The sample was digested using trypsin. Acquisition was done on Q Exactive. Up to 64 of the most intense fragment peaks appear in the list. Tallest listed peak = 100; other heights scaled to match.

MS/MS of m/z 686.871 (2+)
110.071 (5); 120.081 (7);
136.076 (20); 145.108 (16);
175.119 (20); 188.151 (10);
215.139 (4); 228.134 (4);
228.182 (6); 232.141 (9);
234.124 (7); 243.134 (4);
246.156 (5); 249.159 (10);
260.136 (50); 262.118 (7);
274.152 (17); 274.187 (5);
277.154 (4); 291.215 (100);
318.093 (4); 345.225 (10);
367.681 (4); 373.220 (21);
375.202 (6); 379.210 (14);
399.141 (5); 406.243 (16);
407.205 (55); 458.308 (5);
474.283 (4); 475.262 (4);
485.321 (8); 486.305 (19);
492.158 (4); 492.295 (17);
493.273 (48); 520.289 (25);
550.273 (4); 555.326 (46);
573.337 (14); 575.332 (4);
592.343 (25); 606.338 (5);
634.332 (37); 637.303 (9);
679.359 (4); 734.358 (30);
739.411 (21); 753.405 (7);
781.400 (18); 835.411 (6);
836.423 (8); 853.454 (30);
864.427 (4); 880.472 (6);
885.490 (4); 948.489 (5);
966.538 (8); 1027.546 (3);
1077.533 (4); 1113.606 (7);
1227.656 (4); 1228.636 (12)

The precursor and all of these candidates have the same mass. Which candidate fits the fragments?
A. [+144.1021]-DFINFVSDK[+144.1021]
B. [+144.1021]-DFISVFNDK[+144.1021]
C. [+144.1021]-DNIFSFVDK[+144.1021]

Answer: A
b and y ion matches: 14 for A, 8 for B and 6 for C.

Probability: 0.99
Ions assigned: 291.215 [y1 +K[+144.1021]], 406.243 [y2 +D], 493.273 [y3 +S], 592.343 [y4 +V], 739.411 [y5 +F], 853.454 [y6 +N], 966.538 [y7 +I], 1113.606 [y8 +F], 260.136 [b1 +[+144.1021]-D], 407.205 [b2 +F], 520.289 [b3 +I], 634.332 [b4 +N], 781.400 [b5 +F], 880.472 [b6 +V], 274.187 [y1-NH3], 475.262 [y3-H2O], 836.423 [y6-NH3], 232.141 [a1], 379.210 [a2], 492.295 [a3], 606.338 [a4], 753.405 [a5], 228.134 [int IN], 234.124 [int NF-CO], 262.118 [int NF], 375.202 [int FIN], 120.081 [imm F], 145.108 [cleaved tag]